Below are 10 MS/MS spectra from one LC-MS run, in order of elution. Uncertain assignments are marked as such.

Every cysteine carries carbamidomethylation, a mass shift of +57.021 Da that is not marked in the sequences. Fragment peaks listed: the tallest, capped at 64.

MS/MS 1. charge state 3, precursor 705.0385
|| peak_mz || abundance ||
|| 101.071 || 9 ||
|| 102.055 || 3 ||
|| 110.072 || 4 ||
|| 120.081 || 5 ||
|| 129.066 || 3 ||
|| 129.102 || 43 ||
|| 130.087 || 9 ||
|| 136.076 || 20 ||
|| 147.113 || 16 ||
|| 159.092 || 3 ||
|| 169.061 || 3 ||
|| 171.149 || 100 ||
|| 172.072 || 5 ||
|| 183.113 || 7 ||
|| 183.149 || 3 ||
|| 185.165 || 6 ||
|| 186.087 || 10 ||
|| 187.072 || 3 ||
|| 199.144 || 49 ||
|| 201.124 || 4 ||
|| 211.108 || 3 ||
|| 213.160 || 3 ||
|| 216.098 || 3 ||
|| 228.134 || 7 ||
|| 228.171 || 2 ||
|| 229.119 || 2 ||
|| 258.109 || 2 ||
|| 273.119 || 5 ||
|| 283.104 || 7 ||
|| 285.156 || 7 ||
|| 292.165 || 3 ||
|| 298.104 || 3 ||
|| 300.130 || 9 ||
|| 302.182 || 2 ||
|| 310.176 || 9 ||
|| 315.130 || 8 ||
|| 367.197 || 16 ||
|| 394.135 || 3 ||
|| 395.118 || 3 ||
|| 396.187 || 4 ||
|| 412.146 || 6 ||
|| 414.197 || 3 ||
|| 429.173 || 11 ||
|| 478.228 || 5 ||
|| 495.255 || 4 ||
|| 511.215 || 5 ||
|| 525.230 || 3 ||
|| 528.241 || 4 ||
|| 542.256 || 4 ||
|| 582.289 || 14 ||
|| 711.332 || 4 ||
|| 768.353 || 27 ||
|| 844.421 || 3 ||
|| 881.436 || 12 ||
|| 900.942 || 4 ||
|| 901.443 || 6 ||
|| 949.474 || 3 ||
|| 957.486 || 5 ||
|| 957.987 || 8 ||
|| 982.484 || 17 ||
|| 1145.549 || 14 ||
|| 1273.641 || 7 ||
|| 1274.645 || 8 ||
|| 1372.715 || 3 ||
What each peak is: immonium Q at 101.07; immonium E at 102.06; y1-18 at 129.10; y1-17 at 130.09; immonium Y at 136.08; y1 at 147.11; int(GE-18) at 169.06; a2 at 171.15; int(NG) at 172.07; int(VI-28) at 185.17; int(GQ) at 186.09; int(GE) at 187.07; b2 at 199.14; int(EV-28) at 201.12; int(EV-18) at 211.11; int(VI) at 213.16; int(SQ) at 216.10; int(IN) at 228.13; int(VK) at 228.17; int(EV) at 229.12; int(QE) at 258.11; int(SQG) at 273.12; int(ING) at 285.16; y2-18 at 292.17; int(NGQ) at 300.13; y2 at 310.18; int(GQE) at 315.13; y3 at 367.20; int(GQEV) at 414.20; int(NGQE) at 429.17; y4-17 at 478.23; y4 at 495.26; y5 at 582.29; y6 at 711.33; y7 at 768.35; y8 at 881.44; y16^2+ at 900.94; y16^2+ isotope at 901.44; y17^2+ at 957.49; y17^2+ isotope at 957.99; y9 at 982.48; y10 at 1145.55; y11 at 1273.64; y11 isotope at 1274.65; y12 at 1372.72
Matches:
- VVINGQEVKYTLGESQGYK selected as M+1 - 99%
Elemental formula: C94H150N24O31
Calculated mass: 2111.0899 Da
Matched intensity: 88%
Bonds covered: 14 of 18
Taxon: Mus musculus
Observed mass: 2112.094 Da (M+1 peak)

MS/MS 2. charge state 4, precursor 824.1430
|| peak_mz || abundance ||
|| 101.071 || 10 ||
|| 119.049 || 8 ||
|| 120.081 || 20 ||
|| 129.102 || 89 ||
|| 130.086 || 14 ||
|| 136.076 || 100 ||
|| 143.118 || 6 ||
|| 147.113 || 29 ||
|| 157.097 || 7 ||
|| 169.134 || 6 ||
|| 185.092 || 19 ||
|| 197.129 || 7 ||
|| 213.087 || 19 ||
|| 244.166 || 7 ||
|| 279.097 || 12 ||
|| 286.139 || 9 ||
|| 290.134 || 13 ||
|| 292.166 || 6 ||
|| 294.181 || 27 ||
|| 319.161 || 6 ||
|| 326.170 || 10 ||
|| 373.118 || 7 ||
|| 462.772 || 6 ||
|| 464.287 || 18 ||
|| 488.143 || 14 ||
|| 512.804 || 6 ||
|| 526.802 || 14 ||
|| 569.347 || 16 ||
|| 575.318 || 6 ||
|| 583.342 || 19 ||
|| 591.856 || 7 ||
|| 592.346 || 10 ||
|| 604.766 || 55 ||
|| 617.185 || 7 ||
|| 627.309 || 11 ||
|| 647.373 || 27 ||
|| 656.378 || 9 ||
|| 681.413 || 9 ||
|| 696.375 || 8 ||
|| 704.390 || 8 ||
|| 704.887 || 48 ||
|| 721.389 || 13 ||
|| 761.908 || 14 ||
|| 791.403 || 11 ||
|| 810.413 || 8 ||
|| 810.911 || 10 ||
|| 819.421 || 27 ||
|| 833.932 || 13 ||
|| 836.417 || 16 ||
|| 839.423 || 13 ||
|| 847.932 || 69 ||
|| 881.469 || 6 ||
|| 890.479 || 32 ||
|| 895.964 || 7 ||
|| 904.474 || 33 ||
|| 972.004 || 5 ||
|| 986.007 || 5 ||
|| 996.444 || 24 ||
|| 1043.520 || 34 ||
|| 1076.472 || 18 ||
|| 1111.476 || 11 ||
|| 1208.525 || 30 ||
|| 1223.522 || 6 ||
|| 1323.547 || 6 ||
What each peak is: immonium Q at 101.07; immonium F at 120.08; y1-18 at 129.10; y1-17 at 130.09; immonium Y at 136.08; y1 at 147.11; int(DP-28) at 185.09; int(DP) at 213.09; int(YD) at 279.10; int(DGL) at 286.14; y2 at 294.18; int(PDC) at 373.12; b8^2+ at 462.77; y4 at 464.29; int(DPDC) at 488.14; b10^2+ at 526.80; y5-17 at 575.32; b11^2+ at 583.34; y5 at 592.35; y10^2+ at 604.77; int(PDCDE) at 617.19; b12^2+ at 647.37; b6-17 at 681.41; b13-17^2+ at 696.38; b13^2+ at 704.89; y6 at 721.39; b14^2+ at 761.91; b15-18^2+ at 810.41; b15-17^2+ at 810.91; b15^2+ at 819.42; y7 at 836.42; b16-17^2+ at 839.42; b16^2+ at 847.93; b17-17^2+ at 895.96; b17^2+ at 904.47; b18^2+ at 986.01; y8 at 996.44; b19^2+ at 1043.52; y9 at 1111.48; y10 at 1208.53; y11 at 1323.55
Matches:
- SGRRIKPEGAIQN[Deamidated]NDGLYDPDCDEQGLFK - 70%
- SGRRIKPEGAIQNN[Deamidated]DGLYDPDCDEQGLFK - 25%
Taxon: Mus musculus
Observed mass: 3292.543 Da

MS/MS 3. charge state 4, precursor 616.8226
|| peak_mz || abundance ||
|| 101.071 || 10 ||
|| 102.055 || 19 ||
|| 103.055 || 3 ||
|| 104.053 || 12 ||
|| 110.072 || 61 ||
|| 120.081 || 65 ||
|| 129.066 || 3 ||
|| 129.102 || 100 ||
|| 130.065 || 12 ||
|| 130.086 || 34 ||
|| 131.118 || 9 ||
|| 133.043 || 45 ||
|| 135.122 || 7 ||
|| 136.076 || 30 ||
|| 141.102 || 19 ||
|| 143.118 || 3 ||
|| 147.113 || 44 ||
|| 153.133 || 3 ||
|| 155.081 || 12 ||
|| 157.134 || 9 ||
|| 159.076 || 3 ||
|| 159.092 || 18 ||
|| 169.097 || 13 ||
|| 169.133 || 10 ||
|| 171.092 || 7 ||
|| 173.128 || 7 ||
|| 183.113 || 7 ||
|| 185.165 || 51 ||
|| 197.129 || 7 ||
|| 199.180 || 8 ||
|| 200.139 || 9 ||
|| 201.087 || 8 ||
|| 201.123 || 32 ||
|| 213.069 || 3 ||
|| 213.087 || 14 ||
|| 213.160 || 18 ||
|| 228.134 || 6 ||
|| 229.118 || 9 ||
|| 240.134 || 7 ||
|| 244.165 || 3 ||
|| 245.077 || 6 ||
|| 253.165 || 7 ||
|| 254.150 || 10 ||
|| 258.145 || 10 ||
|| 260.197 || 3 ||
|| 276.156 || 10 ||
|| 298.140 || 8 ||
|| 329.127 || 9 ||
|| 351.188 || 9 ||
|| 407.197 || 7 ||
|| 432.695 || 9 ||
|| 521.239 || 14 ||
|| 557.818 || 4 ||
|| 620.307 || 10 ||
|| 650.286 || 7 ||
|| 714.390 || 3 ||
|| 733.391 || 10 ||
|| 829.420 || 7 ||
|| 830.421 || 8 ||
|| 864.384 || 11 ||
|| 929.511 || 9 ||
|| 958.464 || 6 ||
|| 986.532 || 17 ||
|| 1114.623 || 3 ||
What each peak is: immonium E at 102.06; immonium M at 104.05; immonium H at 110.07; y1-18 at 129.10; y1-17 at 130.09; immonium C(cam) at 133.04; y1 at 147.11; a2 at 185.17; b2 at 213.16; int(GPV) at 254.15; y2-18 at 258.15; y2 at 276.16; int(PAE) at 298.14; int(CPA) at 329.13; y3 at 407.20; y4 at 521.24; y10^2+ at 557.82; y5 at 620.31; int(PAETNH) at 650.29; y6 at 733.39; y8 at 929.51; y9 at 986.53; y10 at 1114.62
Matches:
- VLCPAETNHVDIKGPVLVNMEK selected as M+1 - 70%
- VLCPAETN[Deamidated]HVDIKGPVLVNMEK - 20%
Taxon: Mus musculus
Observed mass: 2463.261 Da (M+1 peak)

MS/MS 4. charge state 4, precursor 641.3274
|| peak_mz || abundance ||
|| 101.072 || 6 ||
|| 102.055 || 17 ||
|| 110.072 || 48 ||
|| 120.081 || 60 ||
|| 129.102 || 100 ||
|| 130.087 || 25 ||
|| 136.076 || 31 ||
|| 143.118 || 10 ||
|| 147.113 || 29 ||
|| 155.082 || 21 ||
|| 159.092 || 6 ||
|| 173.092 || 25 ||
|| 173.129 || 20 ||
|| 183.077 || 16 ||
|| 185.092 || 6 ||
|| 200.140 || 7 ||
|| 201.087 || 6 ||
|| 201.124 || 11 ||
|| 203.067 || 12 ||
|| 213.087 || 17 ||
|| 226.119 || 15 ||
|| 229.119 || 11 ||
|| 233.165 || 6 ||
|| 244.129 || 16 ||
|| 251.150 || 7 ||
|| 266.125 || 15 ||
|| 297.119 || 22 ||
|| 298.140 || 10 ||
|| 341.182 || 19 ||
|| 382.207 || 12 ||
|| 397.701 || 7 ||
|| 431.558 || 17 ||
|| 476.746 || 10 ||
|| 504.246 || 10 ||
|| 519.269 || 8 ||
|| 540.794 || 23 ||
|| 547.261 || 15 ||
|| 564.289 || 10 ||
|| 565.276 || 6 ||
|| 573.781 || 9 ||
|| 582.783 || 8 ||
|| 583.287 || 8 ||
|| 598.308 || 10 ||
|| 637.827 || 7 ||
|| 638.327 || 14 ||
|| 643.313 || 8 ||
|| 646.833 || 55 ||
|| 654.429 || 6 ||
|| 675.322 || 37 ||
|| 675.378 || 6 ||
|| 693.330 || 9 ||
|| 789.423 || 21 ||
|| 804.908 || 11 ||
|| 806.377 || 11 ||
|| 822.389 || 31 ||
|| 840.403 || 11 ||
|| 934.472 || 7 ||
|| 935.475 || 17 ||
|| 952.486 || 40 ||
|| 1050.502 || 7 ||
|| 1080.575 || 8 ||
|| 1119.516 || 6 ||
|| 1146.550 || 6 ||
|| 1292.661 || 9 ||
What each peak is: immonium Q at 101.07; a1 at 102.06; immonium H at 110.07; immonium F at 120.08; y1-18 at 129.10; y1-17 at 130.09; immonium Y at 136.08; y1 at 147.11; a2 at 173.09; int(SL-28) at 173.13; b2-18 at 183.08; int(PD-28) at 185.09; b2 at 201.09; int(SL) at 201.12; int(DS) at 203.07; int(PD) at 213.09; int(ID) at 229.12; y2-18 at 244.13; int(IH) at 251.15; int(HQ) at 266.13; b3-18 at 297.12; int(PDK) at 341.18; y11^3+ at 431.56; y8^2+ at 476.75; int(QFID) at 504.25; y9^2+ at 540.79; b5-18 at 547.26; b5 at 565.28; y10^2+ at 598.31; y11-18^2+ at 637.83; y11-17^2+ at 638.33; y11^2+ at 646.83; b6-18 at 675.32; y6 at 675.38; b6 at 693.33; y7 at 789.42; b14^2+ at 804.91; b7-18 at 822.39; b7 at 840.40; b8-18 at 935.48; y8 at 952.49; b9-18 at 1050.50; y9 at 1080.58; y11 at 1292.66
Matches:
- EANIHQFIDSLPDKYNTRVGDK selected as M+2 - 99%
Elemental formula: C112H174N32O37
Calculated mass: 2559.2718 Da
Matched intensity: 83%
Bonds covered: 11 of 21
Observed mass: 2561.280 Da (M+2 peak)

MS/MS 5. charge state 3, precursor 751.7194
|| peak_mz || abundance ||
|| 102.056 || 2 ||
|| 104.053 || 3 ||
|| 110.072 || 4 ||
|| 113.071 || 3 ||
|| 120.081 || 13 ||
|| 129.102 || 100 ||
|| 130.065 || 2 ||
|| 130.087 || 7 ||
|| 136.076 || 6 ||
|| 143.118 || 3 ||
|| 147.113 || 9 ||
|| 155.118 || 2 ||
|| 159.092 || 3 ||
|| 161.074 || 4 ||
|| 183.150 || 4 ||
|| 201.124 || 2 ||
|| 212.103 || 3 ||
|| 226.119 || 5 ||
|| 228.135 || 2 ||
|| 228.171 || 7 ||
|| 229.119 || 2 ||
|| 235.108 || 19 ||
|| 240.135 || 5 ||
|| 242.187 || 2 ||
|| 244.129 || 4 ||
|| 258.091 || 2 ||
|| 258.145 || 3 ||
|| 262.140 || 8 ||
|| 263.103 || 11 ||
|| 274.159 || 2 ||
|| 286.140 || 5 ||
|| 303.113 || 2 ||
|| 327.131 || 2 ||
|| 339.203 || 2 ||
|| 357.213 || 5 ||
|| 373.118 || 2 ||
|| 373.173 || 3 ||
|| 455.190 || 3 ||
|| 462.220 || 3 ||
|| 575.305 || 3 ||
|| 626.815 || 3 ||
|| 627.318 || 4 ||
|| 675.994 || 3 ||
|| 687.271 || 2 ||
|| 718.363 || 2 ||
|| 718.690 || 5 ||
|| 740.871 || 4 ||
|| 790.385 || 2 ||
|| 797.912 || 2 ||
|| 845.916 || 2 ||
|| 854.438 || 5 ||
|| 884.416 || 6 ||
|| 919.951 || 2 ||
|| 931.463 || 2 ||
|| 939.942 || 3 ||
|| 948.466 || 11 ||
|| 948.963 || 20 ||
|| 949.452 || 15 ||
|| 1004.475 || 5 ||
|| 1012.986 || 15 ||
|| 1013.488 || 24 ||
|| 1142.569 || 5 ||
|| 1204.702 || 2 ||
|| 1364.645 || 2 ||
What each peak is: immonium E at 102.06; immonium F at 120.08; y1-18 at 129.10; y1-17 at 130.09; immonium Y at 136.08; y1 at 147.11; a2 at 235.11; y2-18 at 244.13; y2 at 262.14; b2 at 263.10; int(PND) at 327.13; int(LDK) at 357.21; y3-18 at 373.17; int(PNDQ) at 455.19; y4 at 462.22; y5 at 575.31; y11-17^2+ at 627.32; y10 at 1142.57
Matches:
- DFLDKYSLKPNDQILAEDK selected as M+1 - 90%
Elemental formula: C101H158N24O34
Calculated mass: 2251.1372 Da
Matched intensity: 50%
Bonds covered: 6 of 18
Taxon: Mus musculus
Observed mass: 2252.136 Da (M+1 peak)

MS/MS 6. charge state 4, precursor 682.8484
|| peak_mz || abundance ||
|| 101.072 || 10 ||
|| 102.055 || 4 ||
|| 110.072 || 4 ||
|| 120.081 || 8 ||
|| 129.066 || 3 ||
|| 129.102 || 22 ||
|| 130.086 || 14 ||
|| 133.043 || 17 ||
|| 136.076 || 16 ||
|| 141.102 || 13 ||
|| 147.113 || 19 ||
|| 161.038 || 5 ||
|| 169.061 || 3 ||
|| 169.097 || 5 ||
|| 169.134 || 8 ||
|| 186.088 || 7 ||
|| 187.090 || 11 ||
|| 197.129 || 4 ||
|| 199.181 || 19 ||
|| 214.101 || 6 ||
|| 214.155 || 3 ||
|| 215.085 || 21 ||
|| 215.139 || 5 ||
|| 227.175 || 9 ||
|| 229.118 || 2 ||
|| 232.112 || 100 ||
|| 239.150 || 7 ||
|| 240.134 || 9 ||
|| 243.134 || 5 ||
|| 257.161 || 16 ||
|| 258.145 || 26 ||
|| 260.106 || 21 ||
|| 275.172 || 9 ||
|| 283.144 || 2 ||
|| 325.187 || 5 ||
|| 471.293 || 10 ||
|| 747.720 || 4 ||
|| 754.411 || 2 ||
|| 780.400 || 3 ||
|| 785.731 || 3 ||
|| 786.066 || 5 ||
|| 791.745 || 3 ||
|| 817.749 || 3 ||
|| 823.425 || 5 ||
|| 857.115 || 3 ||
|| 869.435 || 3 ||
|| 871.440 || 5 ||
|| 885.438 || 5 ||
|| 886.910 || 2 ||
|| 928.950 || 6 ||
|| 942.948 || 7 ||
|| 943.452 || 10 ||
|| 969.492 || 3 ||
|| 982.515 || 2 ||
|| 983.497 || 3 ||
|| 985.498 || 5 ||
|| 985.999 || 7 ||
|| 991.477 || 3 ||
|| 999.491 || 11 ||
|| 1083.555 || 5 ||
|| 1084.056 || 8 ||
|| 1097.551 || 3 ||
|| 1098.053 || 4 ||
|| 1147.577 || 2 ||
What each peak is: immonium Q at 101.07; immonium E at 102.06; immonium F at 120.08; y1-18 at 129.10; y1-17 at 130.09; a1 at 133.04; immonium Y at 136.08; y1 at 147.11; int(PV-28) at 169.13; int(PV) at 197.13; int(LE-28) at 215.14; int(LD) at 229.12; a2 at 232.11; int(LE) at 243.13; y2-18 at 257.16; y2-17 at 258.15; b2 at 260.11; y2 at 275.17; int(PVQ) at 325.19; y4 at 471.29; y13^2+ at 754.41; y20^3+ at 785.73; y20^3+ isotope at 786.07; y21^3+ at 823.43
Matches:
- CVLDSCRSLEAEGFRVTYLPVQK selected as M+1 - 90%
Elemental formula: C118H191N33O37S2
Calculated mass: 2726.3520 Da
Matched intensity: 59%
Bonds covered: 6 of 22
Taxon: Mus musculus
Observed mass: 2727.364 Da (M+1 peak)

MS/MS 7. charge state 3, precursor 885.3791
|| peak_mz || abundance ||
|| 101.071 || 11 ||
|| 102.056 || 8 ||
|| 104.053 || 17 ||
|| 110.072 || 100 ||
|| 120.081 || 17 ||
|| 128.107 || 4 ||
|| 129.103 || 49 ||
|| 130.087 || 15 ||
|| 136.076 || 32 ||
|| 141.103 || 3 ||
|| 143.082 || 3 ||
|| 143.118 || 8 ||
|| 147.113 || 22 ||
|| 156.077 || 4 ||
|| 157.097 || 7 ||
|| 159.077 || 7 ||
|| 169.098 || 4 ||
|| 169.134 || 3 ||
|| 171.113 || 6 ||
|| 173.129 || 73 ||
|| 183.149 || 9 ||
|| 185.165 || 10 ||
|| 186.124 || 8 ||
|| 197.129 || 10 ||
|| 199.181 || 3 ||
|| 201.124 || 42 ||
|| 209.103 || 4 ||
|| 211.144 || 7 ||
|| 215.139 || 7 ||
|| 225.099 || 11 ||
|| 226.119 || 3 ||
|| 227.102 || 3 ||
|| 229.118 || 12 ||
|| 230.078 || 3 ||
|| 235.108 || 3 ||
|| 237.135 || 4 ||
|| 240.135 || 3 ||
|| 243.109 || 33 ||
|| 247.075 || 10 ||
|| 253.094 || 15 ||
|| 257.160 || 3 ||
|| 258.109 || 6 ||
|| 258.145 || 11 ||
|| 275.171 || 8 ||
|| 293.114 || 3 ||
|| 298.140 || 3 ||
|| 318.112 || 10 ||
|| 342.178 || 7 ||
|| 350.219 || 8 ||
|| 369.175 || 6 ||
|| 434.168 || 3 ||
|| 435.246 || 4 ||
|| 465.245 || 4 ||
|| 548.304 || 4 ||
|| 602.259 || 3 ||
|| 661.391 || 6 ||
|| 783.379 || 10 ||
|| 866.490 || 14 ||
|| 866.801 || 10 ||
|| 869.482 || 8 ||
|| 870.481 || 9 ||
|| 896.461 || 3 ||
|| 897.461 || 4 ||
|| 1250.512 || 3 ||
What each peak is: immonium Q at 101.07; immonium E at 102.06; immonium M at 104.05; immonium H at 110.07; immonium F at 120.08; int(AA) at 143.08; int(IG-28) at 143.12; int(IG) at 171.11; a2 at 173.13; int(GK) at 186.12; b2 at 201.12; y2-18 at 225.10; int(DN) at 230.08; int(VH) at 237.14; y2 at 243.11; int(MD) at 247.08; int(QE) at 258.11; int(MDA) at 318.11; y3 at 342.18; y5 at 602.26
Matches:
- SLMDAADNDGDGKIGADEFQEMVHS selected as M+2 - 55%
- something unlisted - 45%
Observed mass: 2653.115 Da (M+2 peak)

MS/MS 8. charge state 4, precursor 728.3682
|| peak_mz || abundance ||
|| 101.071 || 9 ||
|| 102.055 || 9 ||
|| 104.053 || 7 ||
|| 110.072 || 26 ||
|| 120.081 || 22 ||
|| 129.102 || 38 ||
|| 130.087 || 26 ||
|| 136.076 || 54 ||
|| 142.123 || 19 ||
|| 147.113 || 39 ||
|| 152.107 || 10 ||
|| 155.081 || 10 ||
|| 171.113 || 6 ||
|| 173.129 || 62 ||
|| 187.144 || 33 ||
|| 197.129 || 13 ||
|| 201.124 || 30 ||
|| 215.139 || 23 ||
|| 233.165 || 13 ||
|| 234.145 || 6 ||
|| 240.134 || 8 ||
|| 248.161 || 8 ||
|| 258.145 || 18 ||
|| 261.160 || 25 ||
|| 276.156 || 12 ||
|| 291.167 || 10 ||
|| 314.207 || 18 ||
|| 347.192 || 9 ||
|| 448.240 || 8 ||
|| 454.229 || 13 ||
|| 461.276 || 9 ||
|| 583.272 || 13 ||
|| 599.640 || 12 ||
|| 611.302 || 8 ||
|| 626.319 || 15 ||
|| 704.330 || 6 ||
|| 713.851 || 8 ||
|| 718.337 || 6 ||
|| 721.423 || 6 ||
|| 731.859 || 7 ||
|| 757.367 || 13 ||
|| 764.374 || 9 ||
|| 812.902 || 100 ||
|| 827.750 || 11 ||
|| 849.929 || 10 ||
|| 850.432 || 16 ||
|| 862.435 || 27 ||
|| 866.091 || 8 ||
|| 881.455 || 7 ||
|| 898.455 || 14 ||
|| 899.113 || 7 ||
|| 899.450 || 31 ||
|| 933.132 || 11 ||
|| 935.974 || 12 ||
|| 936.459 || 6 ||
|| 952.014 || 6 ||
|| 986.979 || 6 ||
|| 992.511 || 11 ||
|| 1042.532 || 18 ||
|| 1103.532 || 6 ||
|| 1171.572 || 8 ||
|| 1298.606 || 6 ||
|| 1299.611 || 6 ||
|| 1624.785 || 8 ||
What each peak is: immonium Q at 101.07; immonium E at 102.06; immonium F at 120.08; y1-18 at 129.10; y1-17 at 130.09; immonium Y at 136.08; y1 at 147.11; a2 at 187.14; b2-18 at 197.13; b2 at 215.14; y2-18 at 258.15; y2 at 276.16; b3 at 314.21; y3 at 347.19; y4 at 448.24; y5 at 611.30; y10^2+ at 626.32; y12^2+ at 757.37; y23^3+ at 899.45; y24^3+ at 933.13
Matches:
- LTVDN[Deamidated]AVARDLIDFDDRQQIYTAEK - 85%
- LTVDNAVARDLIDFDDRQQIYTAEK selected as M+1 - 5%
Elemental formula: C126H200N34O45
Calculated mass: 2909.4407 Da
Matched intensity: 40%
Bonds covered: 10 of 24
Taxon: Mus musculus
Observed mass: 2909.444 Da

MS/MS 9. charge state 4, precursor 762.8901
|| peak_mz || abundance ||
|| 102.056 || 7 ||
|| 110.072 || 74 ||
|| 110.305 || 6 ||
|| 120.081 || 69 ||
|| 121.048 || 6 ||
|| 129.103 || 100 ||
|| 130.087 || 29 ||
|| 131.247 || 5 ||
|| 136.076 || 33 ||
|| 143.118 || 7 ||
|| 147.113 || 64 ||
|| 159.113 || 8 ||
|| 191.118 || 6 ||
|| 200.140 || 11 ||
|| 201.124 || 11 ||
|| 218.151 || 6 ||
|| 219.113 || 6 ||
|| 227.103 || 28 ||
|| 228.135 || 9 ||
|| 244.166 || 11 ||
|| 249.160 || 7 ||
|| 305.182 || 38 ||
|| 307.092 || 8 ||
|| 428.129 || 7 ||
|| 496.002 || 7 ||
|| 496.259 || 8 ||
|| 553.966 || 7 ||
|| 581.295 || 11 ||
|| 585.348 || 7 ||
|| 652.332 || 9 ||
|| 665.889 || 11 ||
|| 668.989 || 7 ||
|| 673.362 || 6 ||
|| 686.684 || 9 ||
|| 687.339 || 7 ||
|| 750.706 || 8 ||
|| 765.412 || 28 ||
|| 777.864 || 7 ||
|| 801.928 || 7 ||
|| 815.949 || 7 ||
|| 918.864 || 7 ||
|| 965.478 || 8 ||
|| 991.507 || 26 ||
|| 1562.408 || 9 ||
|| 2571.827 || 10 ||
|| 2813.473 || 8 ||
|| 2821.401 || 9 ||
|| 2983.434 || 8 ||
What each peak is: immonium E at 102.06; immonium H at 110.07; immonium F at 120.08; y1-18 at 129.10; y1-17 at 130.09; immonium Y at 136.08; y1 at 147.11; int(AF-28) at 191.12; b2 at 200.14; y2-17 at 201.12; y2 at 218.15; int(AF) at 219.11; int(PE) at 227.10; int(NI) at 228.14; y3 at 305.18; y9^2+ at 496.26; y5 at 581.30; y6 at 652.33; int(PELAFE) at 687.34; y7 at 765.41; y9 at 991.51
Matches:
- KADNVVNIARYLYHGNNNPELAFESAK selected as M+1 - 85%
- something unlisted - 15%
Elemental formula: C135H207N39O42
Calculated mass: 3046.5261 Da
Matched intensity: 74%
Bonds covered: 8 of 26
Taxon: Mus musculus
Observed mass: 3047.531 Da (M+1 peak)

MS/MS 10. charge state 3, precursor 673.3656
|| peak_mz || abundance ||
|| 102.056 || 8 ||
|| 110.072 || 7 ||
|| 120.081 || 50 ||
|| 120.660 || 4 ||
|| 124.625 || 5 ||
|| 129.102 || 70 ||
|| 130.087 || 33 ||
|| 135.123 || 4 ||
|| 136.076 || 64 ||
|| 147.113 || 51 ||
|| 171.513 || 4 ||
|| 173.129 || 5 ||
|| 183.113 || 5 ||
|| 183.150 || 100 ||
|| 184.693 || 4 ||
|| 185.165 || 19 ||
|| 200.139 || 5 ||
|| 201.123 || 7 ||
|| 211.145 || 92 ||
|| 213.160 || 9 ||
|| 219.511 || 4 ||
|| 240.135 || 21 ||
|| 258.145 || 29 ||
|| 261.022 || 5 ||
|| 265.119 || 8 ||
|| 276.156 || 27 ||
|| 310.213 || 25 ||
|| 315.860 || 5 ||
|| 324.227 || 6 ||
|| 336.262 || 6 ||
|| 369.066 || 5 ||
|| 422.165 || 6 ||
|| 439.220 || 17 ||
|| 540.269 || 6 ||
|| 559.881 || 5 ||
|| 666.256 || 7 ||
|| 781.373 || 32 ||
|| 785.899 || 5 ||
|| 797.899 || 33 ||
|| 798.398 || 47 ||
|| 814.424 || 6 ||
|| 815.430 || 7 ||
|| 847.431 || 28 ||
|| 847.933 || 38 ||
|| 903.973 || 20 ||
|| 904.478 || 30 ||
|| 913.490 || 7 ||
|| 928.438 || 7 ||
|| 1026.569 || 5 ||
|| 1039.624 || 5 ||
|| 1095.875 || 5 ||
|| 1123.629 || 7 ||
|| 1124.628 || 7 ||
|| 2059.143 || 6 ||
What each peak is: immonium E at 102.06; immonium F at 120.08; y1-18 at 129.10; y1-17 at 130.09; immonium Y at 136.08; y1 at 147.11; int(SL-28) at 173.13; int(SL-18) at 183.11; a2 at 183.15; int(LV-28) at 185.17; int(SL) at 201.12; b2 at 211.15; int(LV) at 213.16; y2-18 at 258.15; int(TY) at 265.12; y2 at 276.16; int(PLV) at 310.21; b3 at 324.23; y3 at 439.22; y4 at 540.27; y7 at 781.37; y13^2+ at 797.90; y13^2+ isotope at 798.40; y14^2+ at 847.43; y14^2+ isotope at 847.93; y15^2+ at 903.97; y15^2+ isotope at 904.48; y8 at 928.44
Matches:
- IPLVYSLRFFPGSTYEK selected as M+1 - 99%
Elemental formula: C98H145N21O25
Calculated mass: 2016.0720 Da
Matched intensity: 85%
Bonds covered: 9 of 16
Taxon: Mus musculus
Observed mass: 2017.075 Da (M+1 peak)

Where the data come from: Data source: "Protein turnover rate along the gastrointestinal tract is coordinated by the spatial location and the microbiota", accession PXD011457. Organism of origin: Mus musculus. Recorded for this sample: fraction: SAX fraction pH 3. Peptides were produced with trypsin as the protease. Fragmented using HCD.